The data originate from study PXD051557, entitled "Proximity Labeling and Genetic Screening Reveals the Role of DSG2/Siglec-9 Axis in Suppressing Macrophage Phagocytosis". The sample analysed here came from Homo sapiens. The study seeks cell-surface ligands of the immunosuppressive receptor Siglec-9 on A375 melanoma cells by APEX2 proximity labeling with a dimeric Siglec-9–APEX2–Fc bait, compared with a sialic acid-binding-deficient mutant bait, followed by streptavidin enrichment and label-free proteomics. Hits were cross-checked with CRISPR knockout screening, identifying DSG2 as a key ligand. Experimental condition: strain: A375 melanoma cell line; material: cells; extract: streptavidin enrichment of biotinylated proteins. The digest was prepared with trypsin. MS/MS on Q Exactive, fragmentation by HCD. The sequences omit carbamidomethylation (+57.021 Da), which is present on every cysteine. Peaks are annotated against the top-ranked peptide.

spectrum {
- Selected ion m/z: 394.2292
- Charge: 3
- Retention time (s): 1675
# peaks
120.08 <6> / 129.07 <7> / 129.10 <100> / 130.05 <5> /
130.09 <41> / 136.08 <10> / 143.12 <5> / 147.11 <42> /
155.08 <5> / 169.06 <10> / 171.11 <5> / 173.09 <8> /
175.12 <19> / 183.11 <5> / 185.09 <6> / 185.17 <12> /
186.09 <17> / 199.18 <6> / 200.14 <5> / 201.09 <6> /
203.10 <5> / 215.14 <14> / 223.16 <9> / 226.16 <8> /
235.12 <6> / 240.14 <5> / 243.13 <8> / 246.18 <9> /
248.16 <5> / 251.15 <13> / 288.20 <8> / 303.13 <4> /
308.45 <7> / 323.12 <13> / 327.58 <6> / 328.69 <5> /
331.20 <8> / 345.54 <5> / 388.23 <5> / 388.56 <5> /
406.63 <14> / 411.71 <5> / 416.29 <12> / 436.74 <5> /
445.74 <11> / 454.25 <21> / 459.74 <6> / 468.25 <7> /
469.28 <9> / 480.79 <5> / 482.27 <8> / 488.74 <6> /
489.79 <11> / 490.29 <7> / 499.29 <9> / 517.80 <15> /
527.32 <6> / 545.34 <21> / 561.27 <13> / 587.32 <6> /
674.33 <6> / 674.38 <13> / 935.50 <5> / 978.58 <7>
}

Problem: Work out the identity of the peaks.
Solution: 129.10: y1-H2O | 130.09: y1-NH3 | 147.11: y1 | 223.16: a2 | 246.18: y2 | 251.15: b2 | 388.23: parent-H2O(3+) | 388.56: parent-NH3(3+) | 411.71: b7(2+) | 416.29: y4 | 459.74: b8-NH3(2+) | 468.25: b8(2+) | 527.32: y5-NH3 | 935.50: b8

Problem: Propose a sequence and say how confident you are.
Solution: HLKEEQGLVK
Conf.: near certain

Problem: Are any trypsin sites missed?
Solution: After K3; 1 in total.

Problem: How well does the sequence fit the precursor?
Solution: Computed m/z 394.2277, giving +3.9 ppm error.

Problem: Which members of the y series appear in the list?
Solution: y1, y2 and y4.

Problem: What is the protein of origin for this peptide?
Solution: rRNA-processing protein UTP23 homolog (UTP23, Q9BRU9), residues 177 to 186.